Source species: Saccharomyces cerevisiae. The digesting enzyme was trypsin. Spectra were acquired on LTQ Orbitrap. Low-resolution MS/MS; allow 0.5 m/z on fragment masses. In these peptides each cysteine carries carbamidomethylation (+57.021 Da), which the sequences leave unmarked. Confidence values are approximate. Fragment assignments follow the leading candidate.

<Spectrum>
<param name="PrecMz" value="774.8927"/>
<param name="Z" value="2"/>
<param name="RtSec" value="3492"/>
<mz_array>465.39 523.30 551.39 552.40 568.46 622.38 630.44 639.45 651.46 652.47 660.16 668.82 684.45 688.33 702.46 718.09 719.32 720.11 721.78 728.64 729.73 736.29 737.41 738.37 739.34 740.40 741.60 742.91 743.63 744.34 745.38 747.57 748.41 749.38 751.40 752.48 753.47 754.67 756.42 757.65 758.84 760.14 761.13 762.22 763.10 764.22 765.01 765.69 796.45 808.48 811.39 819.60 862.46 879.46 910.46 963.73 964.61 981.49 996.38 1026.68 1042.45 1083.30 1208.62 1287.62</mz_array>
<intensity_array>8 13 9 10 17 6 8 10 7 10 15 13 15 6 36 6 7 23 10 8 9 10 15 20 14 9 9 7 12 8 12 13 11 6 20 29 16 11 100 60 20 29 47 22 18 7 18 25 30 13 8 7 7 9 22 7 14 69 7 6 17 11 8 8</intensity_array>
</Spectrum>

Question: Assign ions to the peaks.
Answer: 523.30 (y4) | 551.39 (b5-17) | 568.46 (b5) | 622.38 (b6-17) | 639.45 (b6) | 652.47 (y5) | 668.82 (y12^2) | 739.34 (y6) | 796.45 (y7) | 879.46 (b9-18) | 910.46 (y8) | 981.49 (y9) | 1026.68 (b10) | 1208.62 (y11) | 1287.62 (b12)

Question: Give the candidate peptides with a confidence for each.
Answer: VIQNIANGSENFSR
Probability: 99%

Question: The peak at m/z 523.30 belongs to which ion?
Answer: The peak at m/z 523.30 is assigned to y4, which represents the last 4 residues (NFSR), charge 1+.

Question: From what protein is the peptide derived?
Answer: Inhibitory regulator protein IRA2 (IRA2, P19158), residues 1884 to 1897.